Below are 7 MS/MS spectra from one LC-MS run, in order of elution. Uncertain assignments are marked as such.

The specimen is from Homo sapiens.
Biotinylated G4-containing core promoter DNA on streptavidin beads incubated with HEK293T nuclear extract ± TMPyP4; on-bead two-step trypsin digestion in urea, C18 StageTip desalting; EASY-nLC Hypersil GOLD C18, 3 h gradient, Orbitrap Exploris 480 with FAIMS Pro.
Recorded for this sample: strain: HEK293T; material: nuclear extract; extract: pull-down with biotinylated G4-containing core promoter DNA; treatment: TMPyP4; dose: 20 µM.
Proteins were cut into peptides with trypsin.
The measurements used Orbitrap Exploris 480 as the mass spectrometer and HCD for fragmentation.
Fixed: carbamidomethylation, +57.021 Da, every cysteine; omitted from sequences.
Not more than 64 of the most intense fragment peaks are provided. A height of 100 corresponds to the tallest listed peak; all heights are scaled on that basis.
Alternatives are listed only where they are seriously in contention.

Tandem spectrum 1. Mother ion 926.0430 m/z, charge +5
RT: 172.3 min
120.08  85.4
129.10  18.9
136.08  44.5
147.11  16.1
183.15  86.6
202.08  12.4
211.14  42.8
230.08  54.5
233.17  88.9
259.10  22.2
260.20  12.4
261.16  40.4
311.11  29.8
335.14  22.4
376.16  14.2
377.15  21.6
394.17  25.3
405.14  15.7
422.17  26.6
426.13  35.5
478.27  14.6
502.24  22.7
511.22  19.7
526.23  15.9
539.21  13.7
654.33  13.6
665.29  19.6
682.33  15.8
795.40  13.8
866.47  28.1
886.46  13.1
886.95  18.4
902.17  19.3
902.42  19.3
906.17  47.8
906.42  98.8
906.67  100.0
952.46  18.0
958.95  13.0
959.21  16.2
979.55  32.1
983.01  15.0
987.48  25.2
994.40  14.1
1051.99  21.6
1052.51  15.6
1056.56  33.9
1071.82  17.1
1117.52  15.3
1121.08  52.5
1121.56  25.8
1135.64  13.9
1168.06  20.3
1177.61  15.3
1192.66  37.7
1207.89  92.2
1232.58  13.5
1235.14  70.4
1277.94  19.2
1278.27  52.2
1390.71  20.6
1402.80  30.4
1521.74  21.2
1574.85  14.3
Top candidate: FLSNGYIPIPGQQDKDNFQETMEAMHIMGFSHEEILSMLK, probability 90%
Mods: none
Elemental formula: C205H313N51O63S4
Monoisotopic mass: 4625.1739 Da
Precursor neutral mass: 4625.179 Da
Peak assignments:
120.08  85.4 <F immonium>
129.10  18.9 <y1-H2O>
136.08  44.5 <Y immonium>
147.11  16.1 <y1>
183.15  86.6 <unassigned>
202.08  12.4 <unassigned>
211.14  42.8 <unassigned>
230.08  54.5 <unassigned>
233.17  88.9 <a2>
259.10  22.2 <int(SNG)>
260.20  12.4 <y2>
261.16  40.4 <b2>
311.11  29.8 <unassigned>
335.14  22.4 <int(NGY)>
376.16  14.2 <unassigned>
377.15  21.6 <int(DNF)>
394.17  25.3 <unassigned>
405.14  15.7 <unassigned>
422.17  26.6 <int(SNGY)>
426.13  35.5 <unassigned>
478.27  14.6 <y4>
502.24  22.7 <b5-NH3>
511.22  19.7 <unassigned>
526.23  15.9 <int(PGQQD)>
539.21  13.7 <unassigned>
654.33  13.6 <a6>
665.29  19.6 <b6-NH3>
682.33  15.8 <b6>
795.40  13.8 <b7>
866.47  28.1 <unassigned>
886.46  13.1 <y15++>
886.95  18.4 <unassigned>
902.17  19.3 <unassigned>
902.42  19.3 <unassigned>
906.17  47.8 <unassigned>
906.42  98.8 <unassigned>
906.67  100.0 <unassigned>
952.46  18.0 <unassigned>
958.95  13.0 <unassigned>
959.21  16.2 <unassigned>
979.55  32.1 <unassigned>
983.01  15.0 <unassigned>
987.48  25.2 <y17++>
994.40  14.1 <unassigned>
1051.99  21.6 <y18++>
1052.51  15.6 <unassigned>
1056.56  33.9 <unassigned>
1071.82  17.1 <unassigned>
1117.52  15.3 <y19++>
1121.08  52.5 <unassigned>
1121.56  25.8 <unassigned>
1135.64  13.9 <unassigned>
1168.06  20.3 <y20++>
1177.61  15.3 <unassigned>
1192.66  37.7 <unassigned>
1207.89  92.2 <y31+++>
1232.58  13.5 <y21++>
1235.14  70.4 <unassigned>
1277.94  19.2 <y33+++>
1278.27  52.2 <y33+++ isotope>
1390.71  20.6 <y12>
1402.80  30.4 <unassigned>
1521.74  21.2 <y13>
1574.85  14.3 <unassigned>

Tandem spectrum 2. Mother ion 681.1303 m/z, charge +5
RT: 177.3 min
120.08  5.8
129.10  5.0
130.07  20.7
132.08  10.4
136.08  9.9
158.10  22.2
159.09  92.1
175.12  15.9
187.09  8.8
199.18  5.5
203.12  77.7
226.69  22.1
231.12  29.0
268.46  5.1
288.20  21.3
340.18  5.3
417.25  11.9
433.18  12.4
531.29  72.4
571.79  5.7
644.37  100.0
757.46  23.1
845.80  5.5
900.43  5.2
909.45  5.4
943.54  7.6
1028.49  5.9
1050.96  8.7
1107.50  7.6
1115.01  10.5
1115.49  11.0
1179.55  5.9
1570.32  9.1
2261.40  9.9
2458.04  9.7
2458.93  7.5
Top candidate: MVSDINNGWQHLEQAEKGYEEWLLNEIR, probability 90%
Mods: none
Elemental formula: C150H225N41O48S
Monoisotopic mass: 3400.6146 Da
Precursor neutral mass: 3400.615 Da
Peak assignments:
120.08  5.8 <unassigned>
129.10  5.0 <unassigned>
130.07  20.7 <unassigned>
132.08  10.4 <unassigned>
136.08  9.9 <Y immonium>
158.10  22.2 <unassigned>
159.09  92.1 <W immonium>
175.12  15.9 <y1>
187.09  8.8 <unassigned>
199.18  5.5 <unassigned>
203.12  77.7 <a2>
226.69  22.1 <unassigned>
231.12  29.0 <b2>
268.46  5.1 <unassigned>
288.20  21.3 <y2>
340.18  5.3 <unassigned>
417.25  11.9 <y3>
433.18  12.4 <b4>
531.29  72.4 <y4>
571.79  5.7 <unassigned>
644.37  100.0 <y5>
757.46  23.1 <y6>
845.80  5.5 <unassigned>
900.43  5.2 <unassigned>
909.45  5.4 <unassigned>
943.54  7.6 <y7>
1028.49  5.9 <unassigned>
1050.96  8.7 <unassigned>
1107.50  7.6 <unassigned>
1115.01  10.5 <unassigned>
1115.49  11.0 <unassigned>
1179.55  5.9 <unassigned>
1570.32  9.1 <unassigned>
2261.40  9.9 <unassigned>
2458.04  9.7 <unassigned>
2458.93  7.5 <unassigned>

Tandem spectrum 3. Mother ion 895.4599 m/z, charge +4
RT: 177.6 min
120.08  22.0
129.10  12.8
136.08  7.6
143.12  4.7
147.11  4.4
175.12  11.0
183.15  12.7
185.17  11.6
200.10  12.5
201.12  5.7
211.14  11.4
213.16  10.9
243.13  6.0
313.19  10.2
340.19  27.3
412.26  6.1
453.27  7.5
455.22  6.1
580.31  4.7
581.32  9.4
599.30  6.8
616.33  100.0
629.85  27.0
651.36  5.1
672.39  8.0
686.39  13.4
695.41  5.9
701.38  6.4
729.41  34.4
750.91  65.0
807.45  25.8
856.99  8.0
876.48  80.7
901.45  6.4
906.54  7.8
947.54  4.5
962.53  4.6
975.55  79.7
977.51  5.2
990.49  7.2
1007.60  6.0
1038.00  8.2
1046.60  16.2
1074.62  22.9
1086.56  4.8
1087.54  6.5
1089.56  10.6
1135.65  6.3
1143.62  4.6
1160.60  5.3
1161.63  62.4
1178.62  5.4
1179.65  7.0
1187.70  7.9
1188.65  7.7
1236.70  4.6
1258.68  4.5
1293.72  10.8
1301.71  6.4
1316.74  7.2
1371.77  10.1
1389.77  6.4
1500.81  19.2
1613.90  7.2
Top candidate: LKHVVLDEVDQMLDM(+15.99)GFADQVEEILSVAYKK, probability 40%; else LKHVVLDEVDQM(+15.99)LDMGFADQVEEILSVAYKK, probability 15%; else none of these, probability 45%
Same sequence; the site is what is uncertain.
Precursor neutral mass: 3577.810 Da
Peak assignments under the best match:
120.08  22.0 <F immonium>
129.10  12.8 <y1-H2O>
136.08  7.6 <Y immonium>
143.12  4.7 <unassigned>
147.11  4.4 <y1>
175.12  11.0 <unassigned>
183.15  12.7 <unassigned>
185.17  11.6 <unassigned>
200.10  12.5 <unassigned>
201.12  5.7 <unassigned>
211.14  11.4 <unassigned>
213.16  10.9 <unassigned>
243.13  6.0 <unassigned>
313.19  10.2 <unassigned>
340.19  27.3 <unassigned>
412.26  6.1 <unassigned>
453.27  7.5 <unassigned>
455.22  6.1 <unassigned>
580.31  4.7 <unassigned>
581.32  9.4 <unassigned>
599.30  6.8 <unassigned>
616.33  100.0 <unassigned>
629.85  27.0 <b11-H2O++>
651.36  5.1 <unassigned>
672.39  8.0 <unassigned>
686.39  13.4 <unassigned>
695.41  5.9 <y6>
701.38  6.4 <unassigned>
729.41  34.4 <unassigned>
750.91  65.0 <unassigned>
807.45  25.8 <unassigned>
856.99  8.0 <unassigned>
876.48  80.7 <unassigned>
901.45  6.4 <unassigned>
906.54  7.8 <unassigned>
947.54  4.5 <unassigned>
962.53  4.6 <unassigned>
975.55  79.7 <unassigned>
977.51  5.2 <unassigned>
990.49  7.2 <unassigned>
1007.60  6.0 <unassigned>
1038.00  8.2 <unassigned>
1046.60  16.2 <unassigned>
1074.62  22.9 <unassigned>
1086.56  4.8 <y19++>
1087.54  6.5 <unassigned>
1089.56  10.6 <unassigned>
1135.65  6.3 <unassigned>
1143.62  4.6 <unassigned>
1160.60  5.3 <unassigned>
1161.63  62.4 <y10-H2O>
1178.62  5.4 <unassigned>
1179.65  7.0 <y10>
1187.70  7.9 <unassigned>
1188.65  7.7 <unassigned>
1236.70  4.6 <unassigned>
1258.68  4.5 <b11-H2O>
1293.72  10.8 <unassigned>
1301.71  6.4 <unassigned>
1316.74  7.2 <unassigned>
1371.77  10.1 <unassigned>
1389.77  6.4 <y12-NH3>
1500.81  19.2 <unassigned>
1613.90  7.2 <unassigned>

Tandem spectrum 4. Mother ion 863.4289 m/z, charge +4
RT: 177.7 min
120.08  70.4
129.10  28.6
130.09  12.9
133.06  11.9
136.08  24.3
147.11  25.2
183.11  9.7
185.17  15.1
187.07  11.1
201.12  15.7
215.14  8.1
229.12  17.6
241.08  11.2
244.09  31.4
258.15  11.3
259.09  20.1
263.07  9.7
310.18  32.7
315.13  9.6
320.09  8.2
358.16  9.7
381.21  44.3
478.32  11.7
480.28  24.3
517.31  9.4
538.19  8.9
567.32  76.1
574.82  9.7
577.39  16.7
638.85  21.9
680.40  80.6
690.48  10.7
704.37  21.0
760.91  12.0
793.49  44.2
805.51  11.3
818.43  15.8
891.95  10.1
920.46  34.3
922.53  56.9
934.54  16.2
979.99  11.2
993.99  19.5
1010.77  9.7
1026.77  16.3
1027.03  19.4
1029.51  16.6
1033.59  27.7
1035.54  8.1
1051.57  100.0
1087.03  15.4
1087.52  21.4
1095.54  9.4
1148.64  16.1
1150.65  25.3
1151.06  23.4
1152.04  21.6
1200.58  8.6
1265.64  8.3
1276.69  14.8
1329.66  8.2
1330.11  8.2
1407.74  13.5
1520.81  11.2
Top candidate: LKHVVLDEVDQMLDM(+15.99)GFADQVEEILSVAYK, probability 90%
Mods: oxidation on M15
Elemental formula: C153H244N36O50S2
Monoisotopic mass: 3449.7098 Da
Precursor neutral mass: 3449.686 Da
Peak assignments:
120.08  70.4 <F immonium>
129.10  28.6 <y1-H2O>
130.09  12.9 <y1-NH3>
133.06  11.9 <unassigned>
136.08  24.3 <Y immonium>
147.11  25.2 <y1>
183.11  9.7 <int(LS-H2O)>
185.17  15.1 <unassigned>
187.07  11.1 <int(AD)>
201.12  15.7 <int(LS)>
215.14  8.1 <unassigned>
229.12  17.6 <int(LD)>
241.08  11.2 <int(EE-H2O)>
244.09  31.4 <int(DQ)>
258.15  11.3 <int(SVA)>
259.09  20.1 <int(EE)>
263.07  9.7 <int(DM(+15.99))>
310.18  32.7 <y2>
315.13  9.6 <int(ADQ)>
320.09  8.2 <int(DM(+15.99)G)>
358.16  9.7 <int(LDE)>
381.21  44.3 <y3>
478.32  11.7 <b4>
480.28  24.3 <y4>
517.31  9.4 <b9++>
538.19  8.9 <unassigned>
567.32  76.1 <y5>
574.82  9.7 <b10++>
577.39  16.7 <b5>
638.85  21.9 <b11++>
680.40  80.6 <y6>
690.48  10.7 <unassigned>
704.37  21.0 <b12++>
760.91  12.0 <b13++>
793.49  44.2 <y7>
805.51  11.3 <unassigned>
818.43  15.8 <b14++>
891.95  10.1 <b15++>
920.46  34.3 <b16++>
922.53  56.9 <y8>
934.54  16.2 <b8>
979.99  11.2 <unassigned>
993.99  19.5 <b17++>
1010.77  9.7 <unassigned>
1026.77  16.3 <unassigned>
1027.03  19.4 <unassigned>
1029.51  16.6 <b18++>
1033.59  27.7 <unassigned>
1035.54  8.1 <unassigned>
1051.57  100.0 <y9>
1087.03  15.4 <b19++>
1087.52  21.4 <unassigned>
1095.54  9.4 <unassigned>
1148.64  16.1 <b10>
1150.65  25.3 <y10>
1151.06  23.4 <b20++>
1152.04  21.6 <y20++>
1200.58  8.6 <b21++>
1265.64  8.3 <unassigned>
1276.69  14.8 <b11>
1329.66  8.2 <unassigned>
1330.11  8.2 <unassigned>
1407.74  13.5 <b12>
1520.81  11.2 <b13>

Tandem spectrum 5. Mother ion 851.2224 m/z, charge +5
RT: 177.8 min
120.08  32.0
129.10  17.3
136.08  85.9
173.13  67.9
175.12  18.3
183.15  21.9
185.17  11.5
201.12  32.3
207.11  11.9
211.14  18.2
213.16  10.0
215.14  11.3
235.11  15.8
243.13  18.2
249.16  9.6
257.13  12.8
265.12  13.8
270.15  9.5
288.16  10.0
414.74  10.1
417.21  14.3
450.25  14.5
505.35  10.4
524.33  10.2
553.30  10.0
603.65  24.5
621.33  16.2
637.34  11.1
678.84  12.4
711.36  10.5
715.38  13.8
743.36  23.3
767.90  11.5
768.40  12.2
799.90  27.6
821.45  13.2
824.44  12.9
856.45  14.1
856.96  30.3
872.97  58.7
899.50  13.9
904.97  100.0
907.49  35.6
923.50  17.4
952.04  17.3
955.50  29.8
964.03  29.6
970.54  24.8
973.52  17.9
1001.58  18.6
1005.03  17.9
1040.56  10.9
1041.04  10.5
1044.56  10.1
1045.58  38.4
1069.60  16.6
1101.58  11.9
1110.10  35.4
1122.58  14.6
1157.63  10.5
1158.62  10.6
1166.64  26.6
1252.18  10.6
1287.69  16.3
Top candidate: SLSFLFEYIGEM(+15.99)GKDYIYAVTPLLEDALM(+15.99)DRDLVHR, probability 90%
Mods: oxidation on M12 and oxidation on M29
Elemental formula: C193H295N45O59S2
Monoisotopic mass: 4251.0908 Da
Precursor neutral mass: 4251.076 Da
Peak assignments:
120.08  32.0 <F immonium>
129.10  17.3 <unassigned>
136.08  85.9 <Y immonium>
173.13  67.9 <a2>
175.12  18.3 <y1>
183.15  21.9 <int(PL-CO)>
185.17  11.5 <int(LV-CO)>
201.12  32.3 <b2>
207.11  11.9 <int(SF-CO)>
211.14  18.2 <int(PL)>
213.16  10.0 <int(LV)>
215.14  11.3 <int(LE-CO)>
235.11  15.8 <int(SF)>
243.13  18.2 <int(LE)>
249.16  9.6 <unassigned>
257.13  12.8 <unassigned>
265.12  13.8 <unassigned>
270.15  9.5 <b3-H2O>
288.16  10.0 <b3>
414.74  10.1 <unassigned>
417.21  14.3 <b4-H2O>
450.25  14.5 <unassigned>
505.35  10.4 <unassigned>
524.33  10.2 <y4>
553.30  10.0 <unassigned>
603.65  24.5 <y15+++>
621.33  16.2 <y10++>
637.34  11.1 <y16+++>
678.84  12.4 <y11++>
711.36  10.5 <y12-CH4SO++>
715.38  13.8 <unassigned>
743.36  23.3 <y12++>
767.90  11.5 <y13-CH4SO++>
768.40  12.2 <y13-CH4SO++ isotope>
799.90  27.6 <y13++>
821.45  13.2 <unassigned>
824.44  12.9 <unassigned>
856.45  14.1 <y14++>
856.96  30.3 <unassigned>
872.97  58.7 <y15-CH4SO++>
899.50  13.9 <unassigned>
904.97  100.0 <y15++>
907.49  35.6 <unassigned>
923.50  17.4 <y16-CH4SO++>
952.04  17.3 <unassigned>
955.50  29.8 <y16++>
964.03  29.6 <unassigned>
970.54  24.8 <unassigned>
973.52  17.9 <unassigned>
1001.58  18.6 <unassigned>
1005.03  17.9 <y17++>
1040.56  10.9 <y18++>
1041.04  10.5 <unassigned>
1044.56  10.1 <unassigned>
1045.58  38.4 <unassigned>
1069.60  16.6 <unassigned>
1101.58  11.9 <unassigned>
1110.10  35.4 <unassigned>
1122.58  14.6 <unassigned>
1157.63  10.5 <unassigned>
1158.62  10.6 <unassigned>
1166.64  26.6 <unassigned>
1252.18  10.6 <unassigned>
1287.69  16.3 <unassigned>

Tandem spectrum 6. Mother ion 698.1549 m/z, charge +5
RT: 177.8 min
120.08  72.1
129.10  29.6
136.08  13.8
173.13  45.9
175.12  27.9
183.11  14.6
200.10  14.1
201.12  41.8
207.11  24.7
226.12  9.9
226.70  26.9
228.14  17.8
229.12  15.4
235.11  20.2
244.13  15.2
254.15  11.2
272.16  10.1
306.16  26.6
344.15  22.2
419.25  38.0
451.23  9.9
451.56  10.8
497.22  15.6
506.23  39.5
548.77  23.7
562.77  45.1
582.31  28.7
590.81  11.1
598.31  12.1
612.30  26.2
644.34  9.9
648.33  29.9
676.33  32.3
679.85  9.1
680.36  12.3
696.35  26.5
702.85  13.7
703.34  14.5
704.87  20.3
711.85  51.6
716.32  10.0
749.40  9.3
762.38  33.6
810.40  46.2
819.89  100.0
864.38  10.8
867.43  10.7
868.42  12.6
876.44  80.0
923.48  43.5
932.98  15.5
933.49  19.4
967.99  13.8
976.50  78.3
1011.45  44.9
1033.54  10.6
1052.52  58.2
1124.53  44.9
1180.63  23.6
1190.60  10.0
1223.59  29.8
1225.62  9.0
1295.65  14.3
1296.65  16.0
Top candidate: FSADKVDTM(+15.99)IVQAISLLDDLDKELNNYIMR, probability 99%
Mods: oxidation on M9
Elemental formula: C152H248N38O51S2
Monoisotopic mass: 3485.7422 Da
Precursor neutral mass: 3485.738 Da
Peak assignments:
120.08  72.1 <F immonium>
129.10  29.6 <unassigned>
136.08  13.8 <Y immonium>
173.13  45.9 <int(IS-CO)>
175.12  27.9 <y1>
183.11  14.6 <int(IS-H2O)>
200.10  14.1 <int(QA)>
201.12  41.8 <int(IS)>
207.11  24.7 <a2>
226.12  9.9 <unassigned>
226.70  26.9 <unassigned>
228.14  17.8 <int(VQ)>
229.12  15.4 <int(LD)>
235.11  20.2 <b2>
244.13  15.2 <int(DK)>
254.15  11.2 <int(AIS-H2O)>
272.16  10.1 <int(AIS)>
306.16  26.6 <y2>
344.15  22.2 <int(LDD)>
419.25  38.0 <y3>
451.23  9.9 <unassigned>
451.56  10.8 <unassigned>
497.22  15.6 <b9-H2O++>
506.23  39.5 <b9++>
548.77  23.7 <unassigned>
562.77  45.1 <b10++>
582.31  28.7 <y4>
590.81  11.1 <y9++>
598.31  12.1 <unassigned>
612.30  26.2 <b11++>
644.34  9.9 <unassigned>
648.33  29.9 <b6>
676.33  32.3 <b12++>
679.85  9.1 <unassigned>
680.36  12.3 <unassigned>
696.35  26.5 <y5>
702.85  13.7 <b13-H2O++>
703.34  14.5 <b13-NH3++>
704.87  20.3 <y11++>
711.85  51.6 <b13++>
716.32  10.0 <unassigned>
749.40  9.3 <unassigned>
762.38  33.6 <y12++>
810.40  46.2 <y6>
819.89  100.0 <y13++>
864.38  10.8 <unassigned>
867.43  10.7 <y14-H2O++>
868.42  12.6 <unassigned>
876.44  80.0 <y14++>
923.48  43.5 <y7>
932.98  15.5 <y15++>
933.49  19.4 <y15++ isotope>
967.99  13.8 <y16-NH3++>
976.50  78.3 <y16++>
1011.45  44.9 <b9>
1033.54  10.6 <unassigned>
1052.52  58.2 <y8>
1124.53  44.9 <b10>
1180.63  23.6 <y9>
1190.60  10.0 <unassigned>
1223.59  29.8 <b11>
1225.62  9.0 <unassigned>
1295.65  14.3 <y10>
1296.65  16.0 <y10 isotope>

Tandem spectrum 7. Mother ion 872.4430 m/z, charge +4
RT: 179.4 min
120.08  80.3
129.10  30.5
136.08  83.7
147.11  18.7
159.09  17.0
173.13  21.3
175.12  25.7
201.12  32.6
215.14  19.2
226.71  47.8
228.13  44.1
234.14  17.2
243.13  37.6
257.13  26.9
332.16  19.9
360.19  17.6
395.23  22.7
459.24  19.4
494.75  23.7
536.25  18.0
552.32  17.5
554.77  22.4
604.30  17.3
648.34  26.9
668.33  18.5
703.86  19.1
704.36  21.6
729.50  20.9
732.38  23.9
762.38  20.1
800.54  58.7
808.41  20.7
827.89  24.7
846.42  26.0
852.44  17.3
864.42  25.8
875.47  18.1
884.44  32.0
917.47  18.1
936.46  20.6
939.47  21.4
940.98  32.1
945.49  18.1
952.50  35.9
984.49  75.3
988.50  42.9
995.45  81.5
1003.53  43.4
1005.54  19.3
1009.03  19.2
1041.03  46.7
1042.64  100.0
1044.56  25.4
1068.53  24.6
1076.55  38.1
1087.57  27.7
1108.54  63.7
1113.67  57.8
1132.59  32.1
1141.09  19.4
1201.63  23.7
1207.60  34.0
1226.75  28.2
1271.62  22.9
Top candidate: FSADKVDTMIVQAISLLDDLDKELNNYIM(+15.99)R, probability 90%
Mods: oxidation on M29
Elemental formula: C152H248N38O51S2
Monoisotopic mass: 3485.7422 Da
Precursor neutral mass: 3485.743 Da
Peak assignments:
120.08  80.3 <F immonium>
129.10  30.5 <unassigned>
136.08  83.7 <Y immonium>
147.11  18.7 <unassigned>
159.09  17.0 <unassigned>
173.13  21.3 <int(IS-CO)>
175.12  25.7 <y1>
201.12  32.6 <int(IS)>
215.14  19.2 <int(EL-CO)>
226.71  47.8 <unassigned>
228.13  44.1 <int(VQ)>
234.14  17.2 <unassigned>
243.13  37.6 <int(EL)>
257.13  26.9 <unassigned>
332.16  19.9 <unassigned>
360.19  17.6 <unassigned>
395.23  22.7 <unassigned>
459.24  19.4 <unassigned>
494.75  23.7 <unassigned>
536.25  18.0 <unassigned>
552.32  17.5 <unassigned>
554.77  22.4 <b10++>
604.30  17.3 <b11++>
648.34  26.9 <b6>
668.33  18.5 <b12++>
703.86  19.1 <b13++>
704.36  21.6 <y11-NH3++>
729.50  20.9 <unassigned>
732.38  23.9 <unassigned>
762.38  20.1 <unassigned>
800.54  58.7 <unassigned>
808.41  20.7 <unassigned>
827.89  24.7 <y13++>
846.42  26.0 <unassigned>
852.44  17.3 <y14-CH4SO++>
864.42  25.8 <b8>
875.47  18.1 <unassigned>
884.44  32.0 <y14++>
917.47  18.1 <unassigned>
936.46  20.6 <unassigned>
939.47  21.4 <y7>
940.98  32.1 <y15++>
945.49  18.1 <unassigned>
952.50  35.9 <unassigned>
984.49  75.3 <y16++>
988.50  42.9 <unassigned>
995.45  81.5 <b9>
1003.53  43.4 <unassigned>
1005.54  19.3 <unassigned>
1009.03  19.2 <y17-CH4SO++>
1041.03  46.7 <y17++>
1042.64  100.0 <unassigned>
1044.56  25.4 <unassigned>
1068.53  24.6 <y8>
1076.55  38.1 <y18++>
1087.57  27.7 <unassigned>
1108.54  63.7 <b10>
1113.67  57.8 <unassigned>
1132.59  32.1 <unassigned>
1141.09  19.4 <unassigned>
1201.63  23.7 <b22-NH3++>
1207.60  34.0 <b11>
1226.75  28.2 <unassigned>
1271.62  22.9 <unassigned>